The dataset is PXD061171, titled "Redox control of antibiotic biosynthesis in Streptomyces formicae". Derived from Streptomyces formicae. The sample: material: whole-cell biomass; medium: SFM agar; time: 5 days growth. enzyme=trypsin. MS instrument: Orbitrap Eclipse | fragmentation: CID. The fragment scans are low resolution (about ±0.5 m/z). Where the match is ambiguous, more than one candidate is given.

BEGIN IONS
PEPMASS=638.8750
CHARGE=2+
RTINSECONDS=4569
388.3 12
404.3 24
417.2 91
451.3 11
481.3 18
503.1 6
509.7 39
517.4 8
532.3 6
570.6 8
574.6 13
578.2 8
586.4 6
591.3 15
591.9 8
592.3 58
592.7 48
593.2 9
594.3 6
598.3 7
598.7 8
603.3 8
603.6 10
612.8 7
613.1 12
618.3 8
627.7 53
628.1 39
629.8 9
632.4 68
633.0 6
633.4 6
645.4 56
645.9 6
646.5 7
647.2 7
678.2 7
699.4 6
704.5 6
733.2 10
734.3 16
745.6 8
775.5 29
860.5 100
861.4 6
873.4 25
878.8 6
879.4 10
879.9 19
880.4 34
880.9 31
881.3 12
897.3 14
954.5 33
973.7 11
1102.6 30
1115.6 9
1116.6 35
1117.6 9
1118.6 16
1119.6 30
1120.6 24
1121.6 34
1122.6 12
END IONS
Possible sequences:
  (tmtpro)-VIDIDLER	99%
Modified residues: a TMTpro tag on the N-terminus
Elemental formula: C50[13C]7H98N12[15N]2O18
Intensity explained: 34%
Backbone bonds with an ion: 7 of 7
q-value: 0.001
Order not shown by the fragments: none
Assignments: 404.3 -> b(1), 417.2 -> y(3), 517.4 -> b(2), 532.3 -> y(4), 629.8 -> precursor-H2O(2+), 632.4 -> b(3), 645.4 -> y(5), 860.5 -> b(5), 861.4 -> b(5)+i, 873.4 -> y(7), 973.7 -> b(6), 1102.6 -> b(7)